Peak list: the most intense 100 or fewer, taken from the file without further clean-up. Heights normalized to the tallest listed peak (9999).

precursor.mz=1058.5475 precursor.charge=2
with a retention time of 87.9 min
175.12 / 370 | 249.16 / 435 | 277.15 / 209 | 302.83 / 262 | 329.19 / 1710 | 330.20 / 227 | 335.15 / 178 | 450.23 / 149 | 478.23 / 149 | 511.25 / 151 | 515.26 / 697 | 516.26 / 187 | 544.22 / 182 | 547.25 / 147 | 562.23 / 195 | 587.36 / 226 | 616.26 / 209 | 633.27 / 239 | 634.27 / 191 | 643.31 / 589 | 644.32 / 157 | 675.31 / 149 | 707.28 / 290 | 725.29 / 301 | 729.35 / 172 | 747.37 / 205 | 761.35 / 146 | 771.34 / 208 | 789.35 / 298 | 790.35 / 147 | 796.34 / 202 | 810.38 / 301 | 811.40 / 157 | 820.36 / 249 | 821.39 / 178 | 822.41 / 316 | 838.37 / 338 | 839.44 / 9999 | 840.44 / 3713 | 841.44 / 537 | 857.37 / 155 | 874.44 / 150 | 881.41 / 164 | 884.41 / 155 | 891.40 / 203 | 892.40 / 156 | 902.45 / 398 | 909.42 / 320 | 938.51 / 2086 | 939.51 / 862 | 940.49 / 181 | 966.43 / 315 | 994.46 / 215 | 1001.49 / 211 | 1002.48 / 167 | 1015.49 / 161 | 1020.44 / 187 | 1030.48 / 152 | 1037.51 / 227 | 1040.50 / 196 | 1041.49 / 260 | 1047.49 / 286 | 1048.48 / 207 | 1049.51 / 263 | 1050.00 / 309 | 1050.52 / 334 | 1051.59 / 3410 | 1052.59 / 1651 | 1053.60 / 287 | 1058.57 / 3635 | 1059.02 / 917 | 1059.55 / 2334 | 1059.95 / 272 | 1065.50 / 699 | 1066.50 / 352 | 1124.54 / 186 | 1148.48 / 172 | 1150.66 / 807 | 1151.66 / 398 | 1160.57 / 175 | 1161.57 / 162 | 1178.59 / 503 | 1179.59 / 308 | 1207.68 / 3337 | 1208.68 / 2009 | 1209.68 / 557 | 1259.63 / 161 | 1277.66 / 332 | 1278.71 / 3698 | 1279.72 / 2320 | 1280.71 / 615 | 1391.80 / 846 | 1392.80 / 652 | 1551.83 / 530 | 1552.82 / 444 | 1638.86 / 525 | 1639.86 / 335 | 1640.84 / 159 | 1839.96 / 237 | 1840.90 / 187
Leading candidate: YLGGSSC[Carbamidomethyl]IAGVLVPVQGEPGR 0.99
Mods: carbamidomethylation on C7
Elemental formula: C92H150N26O29S
Calculated mass: 2115.0783 Da
Mass error: +1.0 ppm
From protein: Epiplakin (Eppk1, Q8R0W0)
Taxon: Mus musculus
Precursor neutral mass: 2115.080 Da
Matched peaks:
175.12	y1
329.19	y3
515.26	y5
643.31	y6
839.44	y8
938.51	y9
1051.59	y10
1150.66	y11
1207.68	y12
1278.71	y13
1391.80	y14
1551.83	y15
1638.86	y16
277.15	b2
478.23	b5
725.29	b7
838.37	b8
909.42	b9
966.43	b10
1065.50	b11
1178.59	b12
1277.66	b13
822.41	y8-NH3
547.25	b6-H2O
707.28	b7-H2O
820.36	b8-H2O
891.40	b9-H2O
1047.49	b11-H2O
1160.57	b12-H2O
249.16	a2
450.23	a5
810.38	a8
1037.51	a11
511.25	int(PVQGE)
330.20	y3 isotope
516.26	y5 isotope
644.32	y6 isotope
840.44	y8 isotope
841.44	y8 2nd isotope
892.40	b9-H2O isotope
939.51	y9 isotope
1048.48	b11-H2O isotope
1052.59	y10 isotope
1053.60	y10 2nd isotope
1066.50	b11 isotope
1151.66	y11 isotope
1161.57	b12-H2O isotope
1179.59	b12 isotope
1208.68	y12 isotope
1209.68	y12 2nd isotope
1279.72	y13 isotope
1280.71	y13 2nd isotope
1392.80	y14 isotope
1552.82	y15 isotope
1639.86	y16 isotope

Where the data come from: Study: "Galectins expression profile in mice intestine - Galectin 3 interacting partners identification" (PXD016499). Sample source (organism): Mus musculus. The sample: strain: C57BL/6; material: jejunum enterocytes. The peptides come from proteins digested with trypsin. Peptides were fragmented with HCD.